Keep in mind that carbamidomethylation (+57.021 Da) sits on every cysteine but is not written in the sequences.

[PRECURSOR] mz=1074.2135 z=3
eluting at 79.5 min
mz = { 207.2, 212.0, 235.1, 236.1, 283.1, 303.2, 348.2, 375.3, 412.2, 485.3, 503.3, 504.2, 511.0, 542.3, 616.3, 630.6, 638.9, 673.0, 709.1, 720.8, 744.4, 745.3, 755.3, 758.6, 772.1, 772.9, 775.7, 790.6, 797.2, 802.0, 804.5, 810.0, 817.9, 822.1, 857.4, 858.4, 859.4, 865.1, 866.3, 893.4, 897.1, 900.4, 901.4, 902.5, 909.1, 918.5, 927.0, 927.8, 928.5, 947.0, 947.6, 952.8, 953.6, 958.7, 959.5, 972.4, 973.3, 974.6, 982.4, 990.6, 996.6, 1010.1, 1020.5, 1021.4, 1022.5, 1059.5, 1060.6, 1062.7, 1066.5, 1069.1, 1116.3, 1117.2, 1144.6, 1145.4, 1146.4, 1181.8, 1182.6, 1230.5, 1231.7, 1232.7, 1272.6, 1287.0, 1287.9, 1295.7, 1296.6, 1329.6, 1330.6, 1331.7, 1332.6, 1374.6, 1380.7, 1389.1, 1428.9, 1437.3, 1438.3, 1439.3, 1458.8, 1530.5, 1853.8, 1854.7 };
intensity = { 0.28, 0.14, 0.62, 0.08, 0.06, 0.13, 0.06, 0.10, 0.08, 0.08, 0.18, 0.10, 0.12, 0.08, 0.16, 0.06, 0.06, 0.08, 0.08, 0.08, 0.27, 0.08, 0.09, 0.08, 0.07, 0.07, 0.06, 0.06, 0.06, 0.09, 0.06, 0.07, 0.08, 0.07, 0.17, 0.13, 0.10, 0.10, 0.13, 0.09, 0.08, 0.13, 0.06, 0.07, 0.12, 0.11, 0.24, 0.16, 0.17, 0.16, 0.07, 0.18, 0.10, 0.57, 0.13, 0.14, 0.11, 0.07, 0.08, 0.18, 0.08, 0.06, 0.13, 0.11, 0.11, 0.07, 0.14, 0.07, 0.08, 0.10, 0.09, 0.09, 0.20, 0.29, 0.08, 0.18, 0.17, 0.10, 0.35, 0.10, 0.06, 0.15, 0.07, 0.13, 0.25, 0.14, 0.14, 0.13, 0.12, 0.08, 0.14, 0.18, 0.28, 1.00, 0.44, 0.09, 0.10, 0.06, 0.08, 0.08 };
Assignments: 375.3 is y3, 503.3 is y4, 616.3 is y5, 744.4 is y6, 857.4 is y7, 1144.6 is y10, 1272.6 is y11, 1329.6 is y12, 822.1 is y16^2+, 927.0 is y18^2+, 1059.5 is y20^2+, 1116.3 is y21^2+, 1295.7 is y24^2+, 235.1 is b2, 348.2 is b3, 817.9 is b15^2+, 974.6 is b19^2+, 1458.8 is b28^2+, 485.3 is y4-H2O, 542.3 is b5-NH3, 207.2 is a2, 972.4 is y8 or b9-NH3, 1181.8 is y22^2+ or b23^2+, 745.3 is y6 isotope
Proposed sequence: YALPNAEVMIHQPLGGAQGQATDIQIQAER with an M+1 precursor
Est. probability: 0.85
Modifications: none; Monoisotopic mass: 3218.6142 Da; Source protein: ATP-dependent Clp protease proteolytic subunit (clpP, D6GU57); Observed mass: 3219.619 Da (M+1 peak); Order not shown by the fragments: Y1-A2, P4-A6, E7-M9, H11-Q12, P13-L14, G16-Q18, A21-D23, E29-R30

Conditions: This sample is of Filifactor alocis origin. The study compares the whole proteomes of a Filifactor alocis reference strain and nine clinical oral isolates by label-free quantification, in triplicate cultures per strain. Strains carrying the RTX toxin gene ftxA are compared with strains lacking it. Recorded for this sample: material: cells; medium: fastidious anaerobe agar; time: 3 days; extract: tryptic digest (PreOmics iST). Proteolytic enzyme: trypsin. Acquired on Orbitrap Fusion with HCD. Expect fragment mass errors of up to 0.5 m/z.